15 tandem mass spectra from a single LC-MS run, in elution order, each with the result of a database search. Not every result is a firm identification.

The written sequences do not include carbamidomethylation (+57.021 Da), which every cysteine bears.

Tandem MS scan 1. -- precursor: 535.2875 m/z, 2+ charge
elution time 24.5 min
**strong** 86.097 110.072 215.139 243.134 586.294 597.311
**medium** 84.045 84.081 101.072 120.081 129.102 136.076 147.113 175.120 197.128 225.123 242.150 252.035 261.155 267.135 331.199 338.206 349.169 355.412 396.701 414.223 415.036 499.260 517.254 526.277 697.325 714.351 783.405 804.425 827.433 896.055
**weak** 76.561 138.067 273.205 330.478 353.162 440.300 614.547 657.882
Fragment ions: [(84.045, "immonium E-H2O"), (84.081, "immonium K-NH3"), (86.097, "immonium L/I"), (101.072, "immonium Q"), (110.072, "immonium H"), (129.102, "y1-H2O+"), (147.113, "y1+"), (215.139, "a2+"), (225.123, "b2-H2O+"), (242.150, "internal-LQ"), (243.134, "b2+"), (261.155, "y2+"), (338.206, "b3-H2O+"), (349.169, "y6-NH3++"), (396.701, "b7-NH3++"), (414.223, "y7++"), (499.260, "y4+"), (526.277, "p-H2O++"), (586.294, "y5+"), (697.325, "y6-NH3+"), (714.351, "y6+"), (827.433, "y7+")]
Candidate sequences:
  ELLQSTHNK (confident)
Monoisotopic mass: 1068.5564 Da
Precursor mass error: +3.8 ppm
Cleavages seen: 6 of 8
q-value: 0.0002
Taxon: Mus musculus
Residues whose order the peaks leave open: E1-L2, T6-H7

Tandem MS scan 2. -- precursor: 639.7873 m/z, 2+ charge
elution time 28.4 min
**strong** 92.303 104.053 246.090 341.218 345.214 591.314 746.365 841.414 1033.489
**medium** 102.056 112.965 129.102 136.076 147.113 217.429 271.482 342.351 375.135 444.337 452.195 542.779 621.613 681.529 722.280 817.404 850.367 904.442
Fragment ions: [(102.056, "immonium E"), (104.053, "immonium M"), (129.102, "y1-H2O+"), (147.113, "y1+"), (246.090, "b2+"), (345.214, "y3+"), (375.135, "b3+"), (746.365, "y7+"), (817.404, "y8+"), (904.442, "y9+"), (1033.489, "y10+")]
Candidate sequences:
  MNESASGQEPTK (confident)
Monoisotopic mass: 1277.5558 Da
Precursor mass error: +3.3 ppm
Cleavages seen: 6 of 11
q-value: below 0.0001
Taxon: Mus musculus
Residues whose order the peaks leave open: M1-N2, S6-E9, P10-T11

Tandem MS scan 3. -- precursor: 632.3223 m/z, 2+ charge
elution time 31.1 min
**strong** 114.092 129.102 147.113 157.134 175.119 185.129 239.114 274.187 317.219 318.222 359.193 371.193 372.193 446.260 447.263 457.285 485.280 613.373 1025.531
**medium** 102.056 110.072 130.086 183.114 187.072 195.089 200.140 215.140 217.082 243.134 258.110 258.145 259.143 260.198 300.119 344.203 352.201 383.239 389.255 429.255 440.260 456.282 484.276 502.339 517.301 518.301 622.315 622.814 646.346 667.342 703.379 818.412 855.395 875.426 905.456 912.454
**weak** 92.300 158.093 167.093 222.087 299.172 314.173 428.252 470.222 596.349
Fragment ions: [(102.056, "immonium E"), (110.072, "immonium H"), (129.102, "y1-H2O+"), (130.086, "y1-NH3+"), (147.113, "y1+"), (239.114, "b2+"), (352.201, "b3+"), (359.193, "y3+"), (470.222, "y4-H2O+"), (905.456, "b8+"), (912.454, "y8+"), (1025.531, "y9+")]
Candidate sequences:
  THLSLSHEPDK (fairly confident)
Monoisotopic mass: 1262.6255 Da
Precursor mass error: +3.6 ppm
Cleavages seen: 4 of 10
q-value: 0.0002
Taxon: Mus musculus
Residues whose order the peaks leave open: T1-H2, S4-E8, P9-D10

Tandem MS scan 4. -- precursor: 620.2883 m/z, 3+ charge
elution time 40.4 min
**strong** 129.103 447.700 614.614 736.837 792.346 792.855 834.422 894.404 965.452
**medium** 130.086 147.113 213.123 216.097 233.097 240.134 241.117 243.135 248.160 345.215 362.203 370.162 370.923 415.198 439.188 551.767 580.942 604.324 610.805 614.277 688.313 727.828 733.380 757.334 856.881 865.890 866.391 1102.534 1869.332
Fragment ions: [(129.103, "y1-H2O+"), (130.086, "y1-NH3+"), (147.113, "y1+"), (216.097, "internal-NT"), (233.097, "internal-MT"), (240.134, "b2-H2O+"), (241.117, "b2-NH3+"), (243.135, "internal-EL"), (248.160, "y2+"), (362.203, "y3+"), (370.162, "b3-NH3+"), (439.188, "b8-NH3++"), (447.700, "b8++"), (551.767, "y9++"), (604.324, "y5+"), (614.277, "p-H2O+++"), (614.614, "p-NH3+++"), (688.313, "y12++"), (727.828, "y13-H2O++"), (733.380, "y6+"), (736.837, "y13++"), (757.334, "b7+"), (792.346, "y14-H2O++"), (792.855, "y14-NH3++"), (834.422, "y7+"), (856.881, "b15++"), (865.890, "y15++"), (866.391, "y15++ iso1"), (894.404, "b8+"), (965.452, "y8+"), (1102.534, "y9+")]
Candidate sequences:
  KEEPSGEHMTELENTK (confident)
Monoisotopic mass: 1857.8415 Da
Precursor mass error: +0.9 ppm
Cleavages seen: 11 of 15
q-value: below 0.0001
Taxon: Mus musculus
Residues whose order the peaks leave open: S5-E7, L12-E13

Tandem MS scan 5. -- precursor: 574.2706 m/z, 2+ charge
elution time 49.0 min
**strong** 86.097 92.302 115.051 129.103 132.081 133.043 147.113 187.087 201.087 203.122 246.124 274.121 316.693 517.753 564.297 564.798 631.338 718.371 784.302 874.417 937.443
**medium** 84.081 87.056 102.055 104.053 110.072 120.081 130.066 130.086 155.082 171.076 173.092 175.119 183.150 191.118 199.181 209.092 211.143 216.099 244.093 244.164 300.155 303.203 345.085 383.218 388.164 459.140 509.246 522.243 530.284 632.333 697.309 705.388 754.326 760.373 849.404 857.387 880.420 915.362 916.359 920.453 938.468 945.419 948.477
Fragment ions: [(87.056, "immonium N"), (102.055, "immonium E"), (110.072, "immonium H"), (120.081, "immonium F"), (175.119, "y1+"), (246.124, "a2+"), (274.121, "b2+"), (383.218, "y3+"), (388.164, "b3+"), (522.243, "y8-NH3++"), (530.284, "y4+"), (631.338, "y5+"), (760.373, "y6+"), (857.387, "y7-NH3+"), (874.417, "y7+")]
Candidate sequences:
  SWNETFHAR (confident)
Monoisotopic mass: 1146.5207 Da
Precursor mass error: +5.2 ppm
Cleavages seen: 6 of 8
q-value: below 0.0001
Taxon: Mus musculus
Residues whose order the peaks leave open: S1-W2, H7-A8

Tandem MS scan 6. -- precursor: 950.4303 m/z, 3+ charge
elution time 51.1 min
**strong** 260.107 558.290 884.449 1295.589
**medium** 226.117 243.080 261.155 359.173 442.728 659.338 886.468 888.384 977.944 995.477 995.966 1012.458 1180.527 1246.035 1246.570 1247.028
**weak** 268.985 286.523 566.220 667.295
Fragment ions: [(226.117, "internal-QP"), (243.080, "b2-NH3+"), (260.107, "b2+"), (261.155, "y2+"), (359.173, "b3+"), (442.728, "y8++"), (558.290, "y5+"), (659.338, "y6+"), (884.449, "y8+"), (995.477, "y17++"), (1295.589, "y22++")]
Candidate sequences:
  MQVDQEEPHTEEQQQQPQTPAENK (fairly confident)
Monoisotopic mass: 2848.2570 Da
Precursor mass error: +4.2 ppm
Cleavages seen: 7 of 23
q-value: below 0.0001
Taxon: Mus musculus
Residues whose order the peaks leave open: M1-Q2, D4-E7, P8-Q16, P17-Q18, P20-E22, N23-K24

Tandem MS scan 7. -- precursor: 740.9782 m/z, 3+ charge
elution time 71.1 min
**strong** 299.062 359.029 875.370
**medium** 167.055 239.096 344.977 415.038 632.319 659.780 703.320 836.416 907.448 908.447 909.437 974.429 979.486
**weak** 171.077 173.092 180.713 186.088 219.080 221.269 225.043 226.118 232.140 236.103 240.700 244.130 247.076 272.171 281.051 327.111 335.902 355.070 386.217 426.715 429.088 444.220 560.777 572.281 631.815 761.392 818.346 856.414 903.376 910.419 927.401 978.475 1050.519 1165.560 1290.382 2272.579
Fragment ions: [(272.171, "y2+"), (386.217, "y3+"), (572.281, "y5+"), (659.780, "y12++"), (703.320, "y6+"), (818.346, "y7+"), (875.370, "y8+"), (903.376, "b8+"), (974.429, "y9+")]
Candidate sequences:
  NQEDSEVTPSCVGDMADNPR (fairly confident)
Monoisotopic mass: 2219.9059 Da
Precursor mass error: +3.1 ppm
Cleavages seen: 8 of 19
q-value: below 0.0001
Taxon: Mus musculus
Residues whose order the peaks leave open: N1-T8, P9-C11, A16-D17, P19-R20

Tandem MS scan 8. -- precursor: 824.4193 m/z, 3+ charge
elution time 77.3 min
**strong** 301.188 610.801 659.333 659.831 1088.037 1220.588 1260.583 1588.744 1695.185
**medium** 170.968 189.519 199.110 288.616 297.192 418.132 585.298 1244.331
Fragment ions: [(199.110, "b2+"), (297.192, "internal-PAK"), (301.188, "y3+"), (610.801, "y11++"), (659.333, "y12++"), (1220.588, "y11+"), (1588.744, "y15+")]
Candidate sequences:
  TPVTSTPAKPSSPPPEFSFNTPGK (tentative)

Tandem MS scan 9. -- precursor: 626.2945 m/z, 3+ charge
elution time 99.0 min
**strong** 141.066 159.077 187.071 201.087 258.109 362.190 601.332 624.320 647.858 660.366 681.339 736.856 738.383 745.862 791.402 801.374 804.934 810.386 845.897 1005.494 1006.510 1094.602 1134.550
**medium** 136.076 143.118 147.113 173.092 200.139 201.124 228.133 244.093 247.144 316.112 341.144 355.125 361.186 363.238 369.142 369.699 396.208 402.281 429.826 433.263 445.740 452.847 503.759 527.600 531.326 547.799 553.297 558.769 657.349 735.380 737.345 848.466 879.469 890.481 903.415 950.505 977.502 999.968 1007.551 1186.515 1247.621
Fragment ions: [(147.113, "y1+"), (159.077, "a2+"), (173.092, "internal-AE-CO"), (187.071, "b2+"), (200.139, "internal-NL-CO"), (201.087, "internal-AE"), (228.133, "internal-NL"), (244.093, "internal-EN"), (258.109, "b3+"), (316.112, "internal-DAE"), (369.142, "b4-H2O+"), (396.208, "y6++"), (402.281, "y3+"), (445.740, "y7++"), (531.326, "y4+"), (558.769, "y9-H2O++"), (624.320, "y10++"), (660.366, "y5+"), (681.339, "y11++"), (736.856, "y12-H2O++"), (737.345, "y12-NH3++"), (745.862, "y12++"), (791.402, "y6+"), (801.374, "y13-H2O++"), (810.386, "y13++"), (845.897, "y14++"), (890.481, "y7+"), (903.415, "y15++"), (1005.494, "y8+"), (1134.550, "y9+"), (1247.621, "y10+")]
Candidate sequences:
  ADAEENLEDVMEEVRK (confident)
Monoisotopic mass: 1875.8520 Da
Precursor mass error: +5.1 ppm
Cleavages seen: 14 of 15
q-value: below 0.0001
Taxon: Mus musculus
Residues whose order the peaks leave open: V14-R15

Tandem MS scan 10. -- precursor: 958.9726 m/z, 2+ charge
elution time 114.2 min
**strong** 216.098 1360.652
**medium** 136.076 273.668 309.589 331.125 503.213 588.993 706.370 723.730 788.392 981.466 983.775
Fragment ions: [(136.076, "immonium Y"), (216.098, "b2+"), (331.125, "b3+"), (788.392, "y6+"), (1360.652, "y11+")]
Candidate sequences:
  NTDLLPNDFVVYTYDK (fairly confident)
Monoisotopic mass: 1915.9204 Da
Precursor mass error: +5.4 ppm
Cleavages seen: 4 of 15
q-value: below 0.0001
Taxon: Mus musculus
Residues whose order the peaks leave open: N1-T2, P6-V10, V11-K16

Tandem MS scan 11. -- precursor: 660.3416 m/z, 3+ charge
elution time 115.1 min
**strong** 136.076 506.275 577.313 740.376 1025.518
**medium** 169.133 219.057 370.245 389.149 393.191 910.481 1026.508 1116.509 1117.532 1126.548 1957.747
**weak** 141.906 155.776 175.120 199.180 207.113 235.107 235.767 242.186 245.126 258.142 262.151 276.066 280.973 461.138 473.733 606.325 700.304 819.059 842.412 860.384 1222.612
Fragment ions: [(136.076, "immonium Y"), (175.120, "y1+"), (207.113, "internal-YA-CO"), (235.107, "internal-YA"), (242.186, "b2+"), (245.126, "y2-NH3+"), (262.151, "y2+"), (276.066, "internal-DC"), (370.245, "b3+"), (389.149, "internal-DCL"), (393.191, "y3+"), (506.275, "y4+"), (577.313, "y5+"), (740.376, "y6+"), (910.481, "y8+"), (1025.518, "y9+"), (1126.548, "b10+"), (1222.612, "b11-NH3+")]
Candidate sequences:
  LKQPVDCLDGLYALMSR (confident)
Monoisotopic mass: 1978.0016 Da
Precursor mass error: +0.7 ppm
Cleavages seen: 11 of 16
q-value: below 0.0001
Taxon: Mus musculus
Residues whose order the peaks leave open: L1-K2, P4-L8

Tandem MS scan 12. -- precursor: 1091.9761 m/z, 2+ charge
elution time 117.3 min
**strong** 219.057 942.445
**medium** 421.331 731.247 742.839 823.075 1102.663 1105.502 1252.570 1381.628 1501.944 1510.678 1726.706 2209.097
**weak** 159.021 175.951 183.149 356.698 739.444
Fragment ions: [(942.445, "y7+"), (1105.502, "y8+"), (1252.570, "y9+"), (1381.628, "y10+"), (1510.678, "y11+"), (1726.706, "y13+")]
Candidate sequences:
  MDPLSEEEFYSQFYNQR (fairly confident)
Monoisotopic mass: 2181.9313 Da
Precursor mass error: +2.9 ppm
Cleavages seen: 6 of 16
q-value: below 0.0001
Taxon: Mus musculus
Residues whose order the peaks leave open: M1-L4, S5-E6, S11-R17

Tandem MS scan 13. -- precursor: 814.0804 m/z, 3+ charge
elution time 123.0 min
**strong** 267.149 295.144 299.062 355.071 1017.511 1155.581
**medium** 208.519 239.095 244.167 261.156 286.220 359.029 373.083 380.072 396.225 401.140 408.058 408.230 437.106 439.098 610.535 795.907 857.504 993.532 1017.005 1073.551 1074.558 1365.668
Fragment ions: [(244.167, "y2+"), (267.149, "a2+"), (295.144, "b2+"), (408.230, "b3+"), (795.907, "y14++"), (1017.005, "y18++"), (1073.551, "y19++"), (1155.581, "y10+")]
Candidate sequences:
  FFIEDVVLANHPNLFNPDNPK (fairly confident)
Monoisotopic mass: 2439.2223 Da
Precursor mass error: -1.2 ppm
Cleavages seen: 5 of 20
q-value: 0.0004
Taxon: Mus musculus
Residues whose order the peaks leave open: E4-V7, L8-H11, P12-N19, P20-K21

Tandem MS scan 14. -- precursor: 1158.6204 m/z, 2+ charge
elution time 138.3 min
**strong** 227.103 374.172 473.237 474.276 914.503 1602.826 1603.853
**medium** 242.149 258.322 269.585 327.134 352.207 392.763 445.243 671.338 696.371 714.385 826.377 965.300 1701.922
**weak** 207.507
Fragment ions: [(227.103, "internal-PE"), (242.149, "b2+"), (374.172, "internal-PEF"), (473.237, "internal-PEFV"), (474.276, "y4+"), (696.371, "b6-H2O+"), (714.385, "b6+"), (914.503, "y8+"), (1701.922, "y15+")]
Candidate sequences:
  QLPEFVPLDYSIPTEIPVMK (fairly confident)
Monoisotopic mass: 2315.2123 Da
Precursor mass error: +6.0 ppm
Cleavages seen: 5 of 19
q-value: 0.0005
Taxon: Mus musculus
Residues whose order the peaks leave open: Q1-L2, P3-F5, P7-I12, P13-I16, P17-K20

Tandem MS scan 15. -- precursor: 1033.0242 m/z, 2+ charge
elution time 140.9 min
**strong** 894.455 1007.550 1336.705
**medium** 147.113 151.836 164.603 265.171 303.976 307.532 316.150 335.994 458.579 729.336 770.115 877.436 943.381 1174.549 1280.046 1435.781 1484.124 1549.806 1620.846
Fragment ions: [(147.113, "y1+"), (316.150, "b3+"), (729.336, "b7+"), (877.436, "y7-NH3+"), (894.455, "y7+"), (1007.550, "y8+"), (1336.705, "y11+"), (1435.781, "y12+"), (1549.806, "y13+"), (1620.846, "y14+")]
Candidate sequences:
  SDLEANVDTLIQETEFLK (fairly confident)
Monoisotopic mass: 2064.0263 Da
Precursor mass error: +3.7 ppm
Cleavages seen: 8 of 17
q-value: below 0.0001
Taxon: Mus musculus
Residues whose order the peaks leave open: S1-L3, D8-L10, Q12-L17

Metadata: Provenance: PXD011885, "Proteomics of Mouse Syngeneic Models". The specimen is from Mus musculus. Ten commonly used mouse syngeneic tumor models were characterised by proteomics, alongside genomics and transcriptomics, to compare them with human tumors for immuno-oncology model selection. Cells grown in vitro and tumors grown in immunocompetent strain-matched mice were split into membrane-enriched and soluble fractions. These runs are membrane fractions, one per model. Recorded for this sample: strain: MC38; tumor type: colorectal cancer; extract: membrane-enriched fraction. Peptides were generated by digestion with trypsin. Peptides were fragmented with HCD and the spectra were recorded on Q Exactive.